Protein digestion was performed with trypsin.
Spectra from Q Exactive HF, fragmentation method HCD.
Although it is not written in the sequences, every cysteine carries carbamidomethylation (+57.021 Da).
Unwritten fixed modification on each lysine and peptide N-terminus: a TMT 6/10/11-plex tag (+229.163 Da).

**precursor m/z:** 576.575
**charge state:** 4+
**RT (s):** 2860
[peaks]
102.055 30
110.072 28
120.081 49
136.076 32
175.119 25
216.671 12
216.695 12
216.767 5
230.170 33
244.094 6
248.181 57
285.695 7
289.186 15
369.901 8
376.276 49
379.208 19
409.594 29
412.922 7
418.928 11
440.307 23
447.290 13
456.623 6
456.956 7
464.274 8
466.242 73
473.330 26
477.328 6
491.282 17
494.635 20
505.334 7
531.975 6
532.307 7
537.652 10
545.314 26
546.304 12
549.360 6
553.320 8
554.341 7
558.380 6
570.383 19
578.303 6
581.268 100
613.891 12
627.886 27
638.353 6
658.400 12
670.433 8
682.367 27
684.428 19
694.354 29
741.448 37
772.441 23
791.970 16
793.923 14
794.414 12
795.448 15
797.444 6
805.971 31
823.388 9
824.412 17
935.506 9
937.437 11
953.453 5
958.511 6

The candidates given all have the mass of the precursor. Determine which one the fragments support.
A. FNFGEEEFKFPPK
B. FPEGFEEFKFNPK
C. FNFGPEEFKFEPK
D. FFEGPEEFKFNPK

The answer is A, FNFGEEEFKFPPK. Matched fragment ions of the b and y series: 9 for A, 2 for B, 4 for C and 4 for D.

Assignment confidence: very strong
Peak assignments: 376.276 -> y1 +K, 473.330 -> y2 +P, 570.383 -> y3 +P, 285.695 -> y3^2, 491.282 -> b2 +FN, 638.353 -> b3 +F, 824.412 -> b5 +GE, 953.453 -> b6 +E, 793.923 -> b9^2 +EFK, 102.055 -> Imm-E, 120.081 -> Imm-F, 230.170 -> cleaved tag